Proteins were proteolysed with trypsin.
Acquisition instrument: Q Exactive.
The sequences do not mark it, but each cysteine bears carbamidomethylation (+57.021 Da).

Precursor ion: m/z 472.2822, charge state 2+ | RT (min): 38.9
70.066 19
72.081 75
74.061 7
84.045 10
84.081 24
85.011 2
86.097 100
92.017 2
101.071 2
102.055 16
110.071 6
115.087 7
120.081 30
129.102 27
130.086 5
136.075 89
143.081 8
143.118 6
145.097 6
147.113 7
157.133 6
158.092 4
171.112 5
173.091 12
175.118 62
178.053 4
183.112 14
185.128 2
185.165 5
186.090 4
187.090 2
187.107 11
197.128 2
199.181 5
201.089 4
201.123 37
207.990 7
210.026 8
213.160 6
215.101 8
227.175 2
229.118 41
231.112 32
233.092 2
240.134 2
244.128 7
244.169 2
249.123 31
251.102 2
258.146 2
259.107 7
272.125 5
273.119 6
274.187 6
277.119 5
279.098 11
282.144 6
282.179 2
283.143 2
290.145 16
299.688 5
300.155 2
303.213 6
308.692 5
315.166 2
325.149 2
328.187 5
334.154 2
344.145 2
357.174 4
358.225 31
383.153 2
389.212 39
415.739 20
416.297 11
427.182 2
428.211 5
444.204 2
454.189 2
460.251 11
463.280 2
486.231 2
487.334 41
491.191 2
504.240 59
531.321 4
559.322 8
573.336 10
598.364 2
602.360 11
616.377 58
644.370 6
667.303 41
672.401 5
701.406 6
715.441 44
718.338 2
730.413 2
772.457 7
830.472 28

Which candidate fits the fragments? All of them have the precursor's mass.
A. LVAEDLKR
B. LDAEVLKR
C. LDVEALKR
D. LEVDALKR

Candidate C: LDVEALKR.

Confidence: 99%
Peak annotations:
ion	m/z
Imm-V	72.081
Imm-E-H2O	84.045
Imm-K-NH3	84.081
Imm-L/I	86.097
Imm-E	102.055
internal AL-CO	157.133
y1-NH3	158.092
y1	175.118
internal AL	185.128
internal DV-CO	187.107
a2	201.123
internal DV	215.101
b2	229.118
y4^2+	244.169
internal VEA-H2O	282.144
y5-H2O^2+	299.688
internal VEA	300.155
y2	303.213
y5^2+	308.692
b3	328.187
internal DVE	344.145
y6^2+	358.225
y7^2+	415.739
y3	416.297
p-H2O^2+	463.280
y4	487.334
y5-H2O	598.364
y5	616.377
y6	715.441
y7	830.472